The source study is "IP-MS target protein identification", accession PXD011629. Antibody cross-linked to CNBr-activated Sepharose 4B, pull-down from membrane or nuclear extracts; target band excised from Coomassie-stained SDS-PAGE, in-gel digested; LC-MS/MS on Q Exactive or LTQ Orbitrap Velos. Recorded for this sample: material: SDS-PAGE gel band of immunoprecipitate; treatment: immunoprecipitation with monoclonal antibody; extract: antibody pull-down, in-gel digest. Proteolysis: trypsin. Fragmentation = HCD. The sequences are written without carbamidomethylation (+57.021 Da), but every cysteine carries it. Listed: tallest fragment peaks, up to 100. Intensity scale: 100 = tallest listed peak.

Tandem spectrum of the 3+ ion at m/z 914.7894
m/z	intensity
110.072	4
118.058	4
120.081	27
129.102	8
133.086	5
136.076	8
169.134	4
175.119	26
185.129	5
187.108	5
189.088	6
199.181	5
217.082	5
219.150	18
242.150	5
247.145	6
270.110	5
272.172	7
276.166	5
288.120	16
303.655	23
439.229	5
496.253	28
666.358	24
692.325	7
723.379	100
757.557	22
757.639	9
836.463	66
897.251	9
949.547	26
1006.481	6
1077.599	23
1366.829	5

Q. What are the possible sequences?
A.
* VFSSEAAWQCVSEALQILGGLGYTR 99%

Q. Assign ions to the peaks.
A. 175.12: y1 | 276.17: y2 | 439.23: y3 | 496.25: y4 | 666.36: y6 | 723.38: y7 | 836.46: y8 | 949.55: y9 | 1077.60: y10 | 247.15: b2 | 692.33: b7 | 219.15: a2 | 185.13: int. AL | 187.11: int. VS | 189.09: int. SE-CO | 217.08: int. SE | 242.15: int. LQ | 270.11: int. SEA-H2O | 288.12: int. SEA | 120.08: F immonium | 136.08: Y immonium

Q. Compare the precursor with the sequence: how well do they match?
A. From the calculated m/z, 914.7900, an error of -0.7 ppm follows.

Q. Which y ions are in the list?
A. y1, y2, y3, y4, y6, y7, y8, y9 and y10.

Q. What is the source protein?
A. Complex I assembly factor ACAD9, mitochondrial (ACAD9, Q9H845, Homo sapiens), residues 384 to 408.

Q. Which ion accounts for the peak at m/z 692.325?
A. m/z 692.325 corresponds to b7, i.e. the first 7 residues (VFSSEAA), charge 1+.